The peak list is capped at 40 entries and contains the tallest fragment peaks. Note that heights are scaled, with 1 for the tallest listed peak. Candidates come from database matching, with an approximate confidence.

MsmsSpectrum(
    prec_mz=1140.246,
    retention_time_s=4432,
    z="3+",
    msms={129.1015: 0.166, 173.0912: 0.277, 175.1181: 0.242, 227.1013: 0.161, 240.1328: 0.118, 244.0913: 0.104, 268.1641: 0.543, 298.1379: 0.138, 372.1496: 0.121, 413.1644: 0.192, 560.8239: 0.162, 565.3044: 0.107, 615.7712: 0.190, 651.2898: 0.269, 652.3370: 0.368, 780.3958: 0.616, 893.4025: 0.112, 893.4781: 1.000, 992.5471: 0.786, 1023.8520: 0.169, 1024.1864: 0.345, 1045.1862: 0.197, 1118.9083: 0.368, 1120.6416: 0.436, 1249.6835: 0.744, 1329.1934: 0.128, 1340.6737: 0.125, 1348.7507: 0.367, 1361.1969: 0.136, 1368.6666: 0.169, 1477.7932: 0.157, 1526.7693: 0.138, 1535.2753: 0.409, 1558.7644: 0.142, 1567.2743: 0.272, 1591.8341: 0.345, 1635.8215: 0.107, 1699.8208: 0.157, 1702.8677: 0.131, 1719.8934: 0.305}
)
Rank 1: ATLPEADGERQSIM[Oxidation]AIQNEVEKVIQSYNIR
Confidence in the match: 0.99
Other possibilities: none
Modifications: oxidation on M14
Elemental formula: C145H240N42O51S
Monoisotopic mass: 3417.7198 Da
Intensity explained: 86%
Organism: Homo sapiens
Residues whose order the peaks leave open: A1-T2, P4-D7, G8-I13, M14-I16, Y27-I29
Peak labels: {"y7": 893.4781, "y8": 992.5471, "y10": 1249.6835, "y6": 780.3958, "b3-H2O": 268.1641, "y9": 1120.6416, "y27-CH4SO 2+": 1535.2753, "y5": 652.3370, "precursor-CH4SO 3+": 1118.9083, "y11": 1348.7507, "y13": 1591.8341, "y14": 1719.8934, "b2": 173.0912, "y27 2+": 1567.2743, "y1": 175.1181, "y27 3+": 1045.1862, "int(PEAD)": 413.1644, "b13": 1368.6666, "y9 2+": 560.8239, "int(PE)": 227.1013, "b16": 1699.8208, "y12": 1477.7932, "y27-NH3 2+": 1558.7644, "int(PEA)": 298.1379, "y23 2+": 1361.1969, "y14-NH3": 1702.8677, "y23-CH4SO 2+": 1329.1934, "a13": 1340.6737, "int(QNE)": 372.1496, "b16-CH4SO": 1635.8215, "y4": 565.3044, "int(NE)": 244.0913}

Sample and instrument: Organism(s): Homo sapiens. Sample details: clinical group: histologically normal; time: fetal; material: heart; extract: basic reversed-phase peptide fractionation; method: basic reversed-phase fractionation, LTQ Orbitrap Elite; fraction: 18. Digestion was done with trypsin. Ions fragmented via HCD.